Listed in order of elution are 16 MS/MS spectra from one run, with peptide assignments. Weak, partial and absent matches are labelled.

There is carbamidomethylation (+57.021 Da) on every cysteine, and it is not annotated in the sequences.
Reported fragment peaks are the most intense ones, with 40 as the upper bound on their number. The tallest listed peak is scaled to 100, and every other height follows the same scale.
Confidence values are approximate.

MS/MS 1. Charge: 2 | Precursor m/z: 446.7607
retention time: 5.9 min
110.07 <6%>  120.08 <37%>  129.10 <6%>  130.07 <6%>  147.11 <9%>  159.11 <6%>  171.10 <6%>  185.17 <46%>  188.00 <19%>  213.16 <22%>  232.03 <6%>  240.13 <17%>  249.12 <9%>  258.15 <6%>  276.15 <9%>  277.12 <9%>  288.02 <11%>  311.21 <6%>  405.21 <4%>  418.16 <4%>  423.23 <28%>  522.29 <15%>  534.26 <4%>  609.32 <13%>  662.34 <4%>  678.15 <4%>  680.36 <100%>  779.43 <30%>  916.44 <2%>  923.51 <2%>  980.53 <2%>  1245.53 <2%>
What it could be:
- IVASVFEK (confident, 99%)
Molecular formula: C42H69N9O12
Calculated mass: 891.5066 Da
Error: +0.3 ppm
Cleavages seen: 5 of 7
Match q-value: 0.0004
Observed mass: 891.507 Da
Explained peaks: 120.08 is immonium F | 129.10 is y1-H2O | 185.17 is a2 | 213.16 is b2 | 258.15 is y2-H2O | 405.21 is y3-H2O | 423.23 is y3 | 522.29 is y4 | 609.32 is y5 | 662.34 is y6-H2O | 680.36 is y6 | 779.43 is y7

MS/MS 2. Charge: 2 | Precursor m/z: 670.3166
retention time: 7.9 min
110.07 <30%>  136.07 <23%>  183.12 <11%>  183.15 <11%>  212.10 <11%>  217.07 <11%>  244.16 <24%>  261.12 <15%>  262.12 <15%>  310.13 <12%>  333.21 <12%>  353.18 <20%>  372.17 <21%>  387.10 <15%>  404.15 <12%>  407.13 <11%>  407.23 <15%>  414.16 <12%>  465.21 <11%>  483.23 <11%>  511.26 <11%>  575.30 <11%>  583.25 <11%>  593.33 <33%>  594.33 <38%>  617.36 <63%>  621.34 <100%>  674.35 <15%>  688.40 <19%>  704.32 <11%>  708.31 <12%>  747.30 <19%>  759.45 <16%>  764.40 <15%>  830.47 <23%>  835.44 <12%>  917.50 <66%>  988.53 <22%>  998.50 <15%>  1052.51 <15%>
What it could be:
- S(ph)PSASAAAPLYPK (probable, 95%)
Molecular formula: C57H91N14O21P
Calculated mass: 1338.6221 Da
Error: -2.6 ppm
Cleavages seen: 8 of 12
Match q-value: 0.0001
Observed mass: 1338.619 Da
Explained peaks: 136.07 is immonium Y | 244.16 is y2 | 261.12 is int. YP | 407.23 is y3 | 483.23 is b6-H3PO4 | 617.36 is y5 | 621.34 is parent-H3PO4++ | 688.40 is y6 | 759.45 is y7 | 830.47 is y8 | 835.44 is b10-H3PO4 | 917.50 is y9 | 988.53 is y10 | 998.50 is b11-H3PO4

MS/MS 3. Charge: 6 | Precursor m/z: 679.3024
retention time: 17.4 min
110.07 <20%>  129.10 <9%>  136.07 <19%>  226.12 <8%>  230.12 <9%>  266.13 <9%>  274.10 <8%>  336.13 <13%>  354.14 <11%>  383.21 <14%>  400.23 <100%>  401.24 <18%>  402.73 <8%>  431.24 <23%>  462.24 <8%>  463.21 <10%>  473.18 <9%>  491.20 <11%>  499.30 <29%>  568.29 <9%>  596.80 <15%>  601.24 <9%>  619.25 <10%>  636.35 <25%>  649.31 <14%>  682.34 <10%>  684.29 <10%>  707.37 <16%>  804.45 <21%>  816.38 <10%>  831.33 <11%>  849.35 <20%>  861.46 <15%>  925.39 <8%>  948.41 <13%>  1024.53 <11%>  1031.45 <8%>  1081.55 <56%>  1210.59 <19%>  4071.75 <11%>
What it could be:
- ESHHQTEVTQKPVFDHQDS(ph)FSNDSEGYGPAHVPQR (unlikely, 30%)
- ESHHQTEVT(ph)QKPVFDHQDSFSNDSEGYGPAHVPQR (unlikely, 30%)
- ESHHQTEVTQKPVFDHQDSFS(ph)NDSEGYGPAHVPQR (unlikely, 25%)
Localization is not certain.
Observed mass: 4069.771 Da
Explained peaks for the leading candidate: 110.07 is immonium H | 136.07 is immonium Y | 266.13 is int. HQ | 274.10 is int. SEG | 336.13 is b3-H2O | 354.14 is b3 | 383.21 is y3-NH3 | 400.23 is y3 | 402.73 is y7++ | 431.24 is y8++ | 473.18 is b4-H2O | 491.20 is b4 | 499.30 is y4 | 596.80 is y11-H2O++ | 601.24 is b5-H2O | 619.25 is b5 | 636.35 is y5 | 649.31 is y12++ | 804.45 is y7 | 816.38 is b14-NH3++ | 831.33 is b7-H2O | 849.35 is b7 | 861.46 is y8 | 925.39 is b23+++ | 948.41 is b8 | 1024.53 is y9 | 1031.45 is b9-H2O | 1081.55 is y10 | 1210.59 is y11

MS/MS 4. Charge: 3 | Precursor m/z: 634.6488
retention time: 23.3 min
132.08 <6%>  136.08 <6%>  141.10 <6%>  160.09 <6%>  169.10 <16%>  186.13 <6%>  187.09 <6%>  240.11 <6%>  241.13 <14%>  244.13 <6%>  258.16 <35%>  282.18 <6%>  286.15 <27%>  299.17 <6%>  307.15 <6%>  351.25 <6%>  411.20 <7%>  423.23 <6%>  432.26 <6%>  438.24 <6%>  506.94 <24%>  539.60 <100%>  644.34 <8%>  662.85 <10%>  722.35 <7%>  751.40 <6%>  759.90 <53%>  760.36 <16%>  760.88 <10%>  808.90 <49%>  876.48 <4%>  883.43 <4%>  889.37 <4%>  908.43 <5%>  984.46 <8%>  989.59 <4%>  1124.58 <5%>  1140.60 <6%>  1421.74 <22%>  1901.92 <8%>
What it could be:
- WVPPALPSSRS(ph)PDREK (possible, 60%)
- WVPPALPS(ph)SRSPDREK (unlikely, 20%)
- WVPPALPSS(ph)RSPDREK (unlikely, 10%)
Localization is not certain.
Observed mass: 1900.925 Da
Explained peaks for the leading candidate: 258.16 is a2 | 282.18 is int. PAL | 286.15 is b2 | 432.26 is y3 | 539.60 is y14+++ | 644.34 is y5 | 662.85 is y12-H3PO4++ | 759.90 is y14-H3PO4++ | 760.36 is y13++ | 808.90 is y14++ | 1421.74 is y13-H3PO4 | 1901.92 is parent

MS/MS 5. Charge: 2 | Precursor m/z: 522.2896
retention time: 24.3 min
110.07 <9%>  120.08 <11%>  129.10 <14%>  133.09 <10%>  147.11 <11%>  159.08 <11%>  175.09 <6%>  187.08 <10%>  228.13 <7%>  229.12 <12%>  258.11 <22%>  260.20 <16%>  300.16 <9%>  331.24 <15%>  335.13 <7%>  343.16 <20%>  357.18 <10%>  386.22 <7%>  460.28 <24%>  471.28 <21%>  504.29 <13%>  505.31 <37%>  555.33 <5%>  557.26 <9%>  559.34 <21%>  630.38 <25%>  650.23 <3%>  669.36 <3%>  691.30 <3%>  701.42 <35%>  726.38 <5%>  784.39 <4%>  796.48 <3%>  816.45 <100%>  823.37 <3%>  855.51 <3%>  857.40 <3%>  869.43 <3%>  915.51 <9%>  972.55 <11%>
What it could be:
- AGVDAAVEALK (confident, 99%)
Molecular formula: C45H78N12O16
Calculated mass: 1042.5659 Da
Error: -1.2 ppm
Cleavages seen: 10 of 10
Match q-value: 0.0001
Observed mass: 1042.565 Da
Explained peaks: 129.10 is y1-H2O | 147.11 is y1 | 228.13 is b3 | 229.12 is int. VE | 258.11 is int. DAA | 260.20 is y2 | 300.16 is int. AVE | 331.24 is y3 | 343.16 is b4 | 357.18 is int. VDAA | 460.28 is y4 | 559.34 is y5 | 630.38 is y6 | 701.42 is y7 | 784.39 is b9 | 816.45 is y8 | 915.51 is y9 | 972.55 is y10

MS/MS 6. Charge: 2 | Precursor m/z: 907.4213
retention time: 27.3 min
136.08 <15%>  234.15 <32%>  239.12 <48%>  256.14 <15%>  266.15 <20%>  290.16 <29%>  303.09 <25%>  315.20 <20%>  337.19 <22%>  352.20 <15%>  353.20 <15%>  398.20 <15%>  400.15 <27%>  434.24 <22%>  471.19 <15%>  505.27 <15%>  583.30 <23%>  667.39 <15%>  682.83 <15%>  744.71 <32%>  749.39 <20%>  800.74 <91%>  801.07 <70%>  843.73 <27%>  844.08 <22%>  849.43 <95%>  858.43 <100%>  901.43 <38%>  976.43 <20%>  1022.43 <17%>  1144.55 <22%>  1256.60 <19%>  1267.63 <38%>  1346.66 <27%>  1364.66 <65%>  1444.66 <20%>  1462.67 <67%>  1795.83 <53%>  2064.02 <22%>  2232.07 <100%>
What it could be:
- HTLPSGGVS(ph)SSTELFSK (unlikely, 35%)
- HTLPSGGVSS(ph)STELFSK (unlikely, 20%)
- HTLPSGGVSSS(ph)TELFSK (unlikely, 15%)
- HTLPSGGVSSST(ph)ELFSK (unlikely, 10%)
Localization is not certain.
Observed mass: 1812.828 Da
Explained peaks for the leading candidate: 234.15 is y2 | 239.12 is b2 | 352.20 is b3 | 682.83 is y14-H3PO4++ | 749.39 is b8 | 858.43 is parent-H3PO4++ | 1267.63 is y13-H3PO4 | 1364.66 is y14-H3PO4 | 1444.66 is y14-H2O | 1462.67 is y14

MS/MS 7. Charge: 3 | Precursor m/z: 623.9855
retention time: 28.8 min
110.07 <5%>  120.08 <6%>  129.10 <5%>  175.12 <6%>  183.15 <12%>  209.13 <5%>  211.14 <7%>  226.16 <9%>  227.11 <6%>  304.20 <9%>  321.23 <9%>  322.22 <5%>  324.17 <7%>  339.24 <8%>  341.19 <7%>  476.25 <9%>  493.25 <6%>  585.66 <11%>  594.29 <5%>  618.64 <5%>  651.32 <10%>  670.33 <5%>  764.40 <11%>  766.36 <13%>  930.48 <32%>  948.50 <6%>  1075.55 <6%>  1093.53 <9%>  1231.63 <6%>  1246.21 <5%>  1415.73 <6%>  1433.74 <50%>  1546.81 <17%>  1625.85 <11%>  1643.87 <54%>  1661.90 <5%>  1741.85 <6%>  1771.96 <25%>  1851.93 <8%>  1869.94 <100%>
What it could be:
- KPLPSRYPS(ph)LGTGGGFR (likely, 70%)
- KPLPS(ph)RYPSLGTGGGFR (unlikely, 20%)
- KPLPSRY(ph)PSLGTGGGFR (unlikely, 5%)
Localization is not certain.
Observed mass: 1868.935 Da
Explained peaks for the leading candidate: 120.08 is immonium F | 175.12 is y1 | 209.13 is b2-NH3 | 226.16 is b2 | 321.23 is b3-H2O | 322.22 is b3-NH3 | 339.24 is b3 | 341.19 is int. PSR | 493.25 is y5 | 594.29 is y6 | 651.32 is y7 | 764.40 is y8 | 766.36 is y14++ | 930.48 is y10-H3PO4 | 1093.53 is y11-H3PO4 | 1433.74 is y14-H3PO4 | 1546.81 is y15-H3PO4 | 1643.87 is y16-H3PO4 | 1741.85 is y16 | 1869.94 is parent

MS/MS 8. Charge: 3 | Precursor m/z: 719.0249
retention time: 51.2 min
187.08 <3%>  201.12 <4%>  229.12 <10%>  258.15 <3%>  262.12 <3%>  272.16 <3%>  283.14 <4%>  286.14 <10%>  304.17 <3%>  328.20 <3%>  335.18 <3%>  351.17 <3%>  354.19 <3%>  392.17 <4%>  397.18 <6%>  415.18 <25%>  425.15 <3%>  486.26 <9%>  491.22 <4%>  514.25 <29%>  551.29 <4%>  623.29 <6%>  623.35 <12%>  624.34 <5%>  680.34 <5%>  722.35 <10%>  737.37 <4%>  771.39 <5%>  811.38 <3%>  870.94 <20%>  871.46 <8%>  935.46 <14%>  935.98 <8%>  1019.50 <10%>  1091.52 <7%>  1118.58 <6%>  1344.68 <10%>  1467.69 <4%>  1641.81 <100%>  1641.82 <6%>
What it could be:
- ADVEVPAEPRPGQADYWVR (probable, 90%)
Molecular formula: C96H143N27O30
Calculated mass: 2154.0494 Da
Error: +1.6 ppm
Cleavages seen: 6 of 18
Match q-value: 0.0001
Observed mass: 2154.053 Da
Explained peaks: 201.12 is int. VE-CO | 229.12 is int. VE | 258.15 is a3 | 286.14 is b3 | 397.18 is b4-H2O | 415.18 is b4 | 514.25 is b5 | 551.29 is int. PAEPR | 737.37 is y12++ | 811.38 is b8 | 870.94 is y15++ | 935.46 is y16++ | 1091.52 is y9 | 1344.68 is y11 | 1641.81 is y14

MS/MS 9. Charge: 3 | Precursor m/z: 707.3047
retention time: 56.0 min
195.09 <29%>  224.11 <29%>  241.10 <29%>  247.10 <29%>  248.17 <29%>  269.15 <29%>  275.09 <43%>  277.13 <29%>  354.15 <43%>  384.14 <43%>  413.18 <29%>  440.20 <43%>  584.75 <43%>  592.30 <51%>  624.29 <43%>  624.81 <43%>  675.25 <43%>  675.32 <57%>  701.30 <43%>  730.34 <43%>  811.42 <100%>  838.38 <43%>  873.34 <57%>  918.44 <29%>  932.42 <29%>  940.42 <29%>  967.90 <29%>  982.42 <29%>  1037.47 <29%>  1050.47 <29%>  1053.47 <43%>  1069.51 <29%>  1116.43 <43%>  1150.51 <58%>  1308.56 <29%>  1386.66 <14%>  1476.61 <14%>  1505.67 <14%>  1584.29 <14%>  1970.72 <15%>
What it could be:
- GQFEHNCPPTNYSM(ox)FFK (probable, 90%)
Molecular formula: C95H130N24O28S2
Calculated mass: 2118.8928 Da
Error: -0.2 ppm
Cleavages seen: 7 of 16
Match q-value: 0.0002
Observed mass: 2118.892 Da
Explained peaks: 584.75 is b10++ | 624.29 is y10++ | 675.32 is y5 | 701.30 is parent-H2O+++ | 838.38 is y6 | 873.34 is b7 | 967.90 is y15++ | 1053.47 is y8 | 1150.51 is y9

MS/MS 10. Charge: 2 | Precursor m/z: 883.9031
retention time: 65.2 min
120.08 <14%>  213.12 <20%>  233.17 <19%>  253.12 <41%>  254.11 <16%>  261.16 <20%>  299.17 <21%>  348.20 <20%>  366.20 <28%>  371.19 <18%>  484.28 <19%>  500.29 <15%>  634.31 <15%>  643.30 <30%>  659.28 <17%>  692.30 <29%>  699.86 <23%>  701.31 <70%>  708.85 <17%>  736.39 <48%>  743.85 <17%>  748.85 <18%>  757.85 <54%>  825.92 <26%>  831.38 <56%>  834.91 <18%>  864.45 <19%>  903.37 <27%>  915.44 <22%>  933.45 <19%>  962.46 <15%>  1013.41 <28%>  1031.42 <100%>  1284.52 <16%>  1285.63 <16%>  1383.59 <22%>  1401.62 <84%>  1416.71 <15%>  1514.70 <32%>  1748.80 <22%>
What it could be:
- AGASSSS(ph)FKQPSSVIFS (unlikely, 30%)
- AGASS(ph)SSFKQPSSVIFS (unlikely, 25%)
- AGASSS(ph)SFKQPSSVIFS (unlikely, 20%)
- AGAS(ph)SSSFKQPSSVIFS (unlikely, 15%)
Localization is not certain.
Observed mass: 1765.792 Da
Explained peaks for the leading candidate: 120.08 is immonium F | 233.17 is int. IF-CO | 253.12 is y2 | 261.16 is int. IF | 348.20 is y3-H2O | 366.20 is y3 | 484.28 is int. PSSVI | 692.30 is b14-H2O++ | 701.31 is b14++ | 708.85 is b15-H3PO4++ | 736.39 is y7 | 748.85 is b15-H2O++ | 757.85 is b15++ | 831.38 is b16++ | 834.91 is parent-H3PO4++ | 864.45 is y8 | 903.37 is b9 | 933.45 is b10-H3PO4 | 1013.41 is b10-H2O | 1031.42 is b10 | 1284.52 is b13-H2O | 1383.59 is b14-H2O | 1401.62 is b14 | 1416.71 is b15-H3PO4 | 1514.70 is b15

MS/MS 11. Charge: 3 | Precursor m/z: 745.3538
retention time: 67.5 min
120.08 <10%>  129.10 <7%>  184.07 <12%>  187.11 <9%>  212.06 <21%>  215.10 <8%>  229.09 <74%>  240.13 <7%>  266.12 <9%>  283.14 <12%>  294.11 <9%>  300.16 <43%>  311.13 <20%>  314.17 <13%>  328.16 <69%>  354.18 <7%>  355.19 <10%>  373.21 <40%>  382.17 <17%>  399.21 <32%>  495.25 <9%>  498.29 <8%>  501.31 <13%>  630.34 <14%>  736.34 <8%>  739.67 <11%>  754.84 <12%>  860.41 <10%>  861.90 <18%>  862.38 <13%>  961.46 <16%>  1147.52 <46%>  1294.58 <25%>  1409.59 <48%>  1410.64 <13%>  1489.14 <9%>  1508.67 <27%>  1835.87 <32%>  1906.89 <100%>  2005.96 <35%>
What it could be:
- NNVALDVVDFGETDDEKPEK (confident, 99%)
Molecular formula: C95H148N24O38
Calculated mass: 2233.0386 Da
Error: +0.4 ppm
Cleavages seen: 13 of 19
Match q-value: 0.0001
Observed mass: 2233.040 Da
Explained peaks: 120.08 is immonium F | 129.10 is y1-H2O | 187.11 is y3++ | 212.06 is b2-NH3 | 229.09 is b2 | 300.16 is int. ALD | 311.13 is b3-NH3 | 314.17 is int. DVV | 328.16 is b3 | 373.21 is y3 | 382.17 is b4-NH3 | 495.25 is b5-NH3 | 501.31 is y4 | 630.34 is y5 | 739.67 is parent-NH3+++ | 754.84 is y13++ | 860.41 is y7 | 861.90 is y15++ | 961.46 is y8 | 1147.52 is y10 | 1294.58 is y11 | 1409.59 is y12 | 1508.67 is y13 | 1835.87 is y16 | 1906.89 is y17 | 2005.96 is y18

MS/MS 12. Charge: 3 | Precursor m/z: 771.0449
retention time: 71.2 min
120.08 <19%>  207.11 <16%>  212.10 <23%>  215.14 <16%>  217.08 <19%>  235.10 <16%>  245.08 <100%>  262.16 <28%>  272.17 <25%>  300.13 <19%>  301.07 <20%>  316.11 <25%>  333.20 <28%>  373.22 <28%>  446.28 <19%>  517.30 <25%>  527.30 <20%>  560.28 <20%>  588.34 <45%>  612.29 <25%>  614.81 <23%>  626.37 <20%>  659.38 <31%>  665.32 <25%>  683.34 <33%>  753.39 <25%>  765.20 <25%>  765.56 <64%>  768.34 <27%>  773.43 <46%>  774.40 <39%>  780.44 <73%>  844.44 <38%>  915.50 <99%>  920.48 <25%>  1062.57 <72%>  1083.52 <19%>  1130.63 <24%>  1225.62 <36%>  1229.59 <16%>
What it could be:
- EIQTPNPMATPLAS(ph)PGPGVTPR (probable, 90%)
Molecular formula: C97H160N27O34PS
Calculated mass: 2310.1079 Da
Error: +2.1 ppm
Cleavages seen: 7 of 21
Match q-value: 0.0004
Observed mass: 2310.113 Da
Explained peaks: 212.10 is int. GPG | 272.17 is y2 | 373.22 is y3 | 517.30 is y11-H3PO4++ | 612.29 is int. PNPMAT | 614.81 is y12++ | 626.37 is y6 | 665.32 is y13++ | 683.34 is b6 | 780.44 is y8 | 1083.52 is b10 | 1130.63 is y12-H3PO4
Apparently also in the isolation window: DEAYFAANAAALASR/2 at m/z 770.87, with 245.08 is b2 | 316.11 is b3 | 659.38 is y7 | 773.43 is y8 | 915.50 is y10 | 1062.57 is y11

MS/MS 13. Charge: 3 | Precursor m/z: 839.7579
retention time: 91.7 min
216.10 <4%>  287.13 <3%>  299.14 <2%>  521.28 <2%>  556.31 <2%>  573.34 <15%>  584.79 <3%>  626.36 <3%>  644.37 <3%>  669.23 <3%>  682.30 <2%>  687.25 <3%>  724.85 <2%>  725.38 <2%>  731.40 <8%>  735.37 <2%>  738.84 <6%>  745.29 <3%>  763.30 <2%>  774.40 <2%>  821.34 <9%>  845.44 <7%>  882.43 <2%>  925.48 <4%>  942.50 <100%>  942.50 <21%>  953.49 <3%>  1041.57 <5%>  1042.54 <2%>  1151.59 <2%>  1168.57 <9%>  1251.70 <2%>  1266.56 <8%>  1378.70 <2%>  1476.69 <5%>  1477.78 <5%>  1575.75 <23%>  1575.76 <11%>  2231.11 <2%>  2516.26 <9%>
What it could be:
- NTAFS(ph)SLVAHSAPLVPNSAPLTSR (possible, 45%)
- NTAFSS(ph)LVAHSAPLVPNSAPLTSR (unlikely, 25%)
- NTAFSSLVAHS(ph)APLVPNSAPLTSR (unlikely, 20%)
Localization is not certain.
Observed mass: 2516.252 Da
Explained peaks for the leading candidate: 216.10 is b2 | 287.13 is b3 | 299.14 is int. PNS | 521.28 is y10++ | 556.31 is y5-NH3 | 573.34 is y5 | 584.79 is b12-H3PO4++ | 626.36 is y12++ | 644.37 is y6 | 682.30 is b13++ | 731.40 is y7 | 738.84 is b14++ | 845.44 is y8 | 925.48 is y9-NH3 | 942.50 is y9 | 1041.57 is y10 | 1042.54 is y20++ | 1151.59 is y22++ | 1168.57 is b12-H3PO4 | 1251.70 is y12 | 1266.56 is b12 | 1378.70 is b14-H3PO4 | 1476.69 is b14 | 1477.78 is b15-H3PO4 | 1575.76 is b15 | 2231.11 is y21

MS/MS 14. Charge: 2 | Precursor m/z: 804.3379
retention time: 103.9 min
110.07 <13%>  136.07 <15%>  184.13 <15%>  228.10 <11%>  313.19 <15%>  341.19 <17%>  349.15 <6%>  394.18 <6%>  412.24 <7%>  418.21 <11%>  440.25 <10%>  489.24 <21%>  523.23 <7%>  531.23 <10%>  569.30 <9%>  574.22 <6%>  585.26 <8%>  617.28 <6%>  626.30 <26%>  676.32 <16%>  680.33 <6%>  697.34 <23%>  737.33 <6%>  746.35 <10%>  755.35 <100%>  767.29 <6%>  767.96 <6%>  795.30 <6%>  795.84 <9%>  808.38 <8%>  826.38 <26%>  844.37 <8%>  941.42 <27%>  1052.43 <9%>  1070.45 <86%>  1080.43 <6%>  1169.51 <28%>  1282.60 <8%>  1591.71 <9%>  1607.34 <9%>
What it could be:
- TGS(ph)LVEDEAHANER (probable, 85%)
- T(ph)GSLVEDEAHANER (unlikely, 10%)
Localization is not certain.
Molecular formula: C61H99N20O29P
Calculated mass: 1606.6624 Da
Error: -0.7 ppm
Cleavages seen: 7 of 13
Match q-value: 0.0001
Observed mass: 1606.661 Da
Explained peaks for the leading candidate: 110.07 is immonium H | 228.10 is b3-H3PO4 | 341.19 is b4-H3PO4 | 440.25 is b5-H3PO4 | 489.24 is y4 | 585.26 is y10++ | 626.30 is y5 | 676.32 is y12-H3PO4++ | 697.34 is y6 | 755.35 is parent-H3PO4++ | 826.38 is y7 | 1052.43 is y9-H2O | 1070.45 is y9 | 1169.51 is y10 | 1282.60 is y11

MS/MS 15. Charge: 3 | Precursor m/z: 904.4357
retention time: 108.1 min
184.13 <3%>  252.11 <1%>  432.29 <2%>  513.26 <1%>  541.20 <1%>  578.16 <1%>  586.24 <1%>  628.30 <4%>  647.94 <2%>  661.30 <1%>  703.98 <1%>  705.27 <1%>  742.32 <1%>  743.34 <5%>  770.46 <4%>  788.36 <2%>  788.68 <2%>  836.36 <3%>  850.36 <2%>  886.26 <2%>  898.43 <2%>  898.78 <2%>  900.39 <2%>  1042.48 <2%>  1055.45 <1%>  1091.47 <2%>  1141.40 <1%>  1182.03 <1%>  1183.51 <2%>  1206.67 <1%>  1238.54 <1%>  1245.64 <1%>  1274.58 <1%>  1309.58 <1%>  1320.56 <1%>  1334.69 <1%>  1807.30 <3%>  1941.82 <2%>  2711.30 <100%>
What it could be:
- AIRGDDDYYGGHGQGHNQPAAVTLAK (probable, 90%)
Molecular formula: C116H175N37O39
Calculated mass: 2710.2848 Da
Error: +0.2 ppm
Cleavages seen: 9 of 25
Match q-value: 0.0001
Observed mass: 2710.285 Da
Explained peaks: 432.29 is y4 | 628.30 is b6 | 743.34 is b7 | 770.46 is y8 | 850.36 is b16++ | 898.43 is parent-H2O+++ | 1042.48 is y20++ | 1055.45 is b20++ | 1182.03 is b23-H2O++ | 1183.51 is b11 | 1206.67 is y12 | 1274.58 is b25-NH3++ | 1320.56 is b12 | 1941.82 is b18 | 2711.30 is parent

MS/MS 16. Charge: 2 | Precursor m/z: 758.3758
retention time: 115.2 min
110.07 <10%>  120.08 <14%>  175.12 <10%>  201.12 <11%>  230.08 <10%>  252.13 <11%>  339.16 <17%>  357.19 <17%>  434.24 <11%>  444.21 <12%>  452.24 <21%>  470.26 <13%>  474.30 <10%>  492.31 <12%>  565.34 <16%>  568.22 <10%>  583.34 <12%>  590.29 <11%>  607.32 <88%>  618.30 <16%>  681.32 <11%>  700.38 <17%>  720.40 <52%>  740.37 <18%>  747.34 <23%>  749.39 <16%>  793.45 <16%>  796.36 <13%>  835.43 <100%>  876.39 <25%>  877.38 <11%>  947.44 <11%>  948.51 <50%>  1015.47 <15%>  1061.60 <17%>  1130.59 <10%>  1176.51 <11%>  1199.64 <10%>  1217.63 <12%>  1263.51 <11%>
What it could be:
- LSSS(ph)LIDLPTFSR (possible, 55%)
- LSS(ph)SLIDLPTFSR (possible, 45%)
Localization is not certain.
Observed mass: 1514.737 Da
Explained peaks for the leading candidate: 120.08 is immonium F | 175.12 is y1 | 201.12 is b2 | 470.26 is b5-H3PO4 | 583.34 is b6-H3PO4 | 590.29 is y5-NH3 | 607.32 is y5 | 681.32 is b6 | 720.40 is y6 | 796.36 is b7 | 835.43 is y7 | 948.51 is y8 | 1061.60 is y9 | 1217.63 is y11-H3PO4

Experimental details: Sample conditions: organism: Hordeum vulgare; strain: Golden Promise; material: embryo; extract: phosphopeptide enrichment (HAMMOC, titania). For digestion, trypsin was used. The mass spectrometer used for acquisition was TripleTOF 5600.